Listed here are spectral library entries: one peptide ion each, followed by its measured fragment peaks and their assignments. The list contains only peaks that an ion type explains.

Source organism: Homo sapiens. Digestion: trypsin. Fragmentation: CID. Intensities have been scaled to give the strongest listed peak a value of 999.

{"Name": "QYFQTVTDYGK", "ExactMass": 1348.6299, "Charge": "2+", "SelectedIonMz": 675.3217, "m_z": [666.314,583.273,292.127,439.195,529.757,292.132,783.389,447.224,966.433,367.193,101.071,341.674,264.129,120.081,204.137,1221.568,682.337,893.453,894.414,84.043,911.458], "h": [999,556,465,424,343,342,310,307,307,305,304,304,294,273,243,233,227,221,190,171,151], "annotation": ["prec-H2O++","y5","b2","b3","y9++","y5++","y7","y8-H2O++","b8-NH3","y3","a1","y6++","a2","immonium F","y2","y10","y6","y8-H2O","y8-NH3","immonium Q-NH3","y8"]}
How sure: high, 99%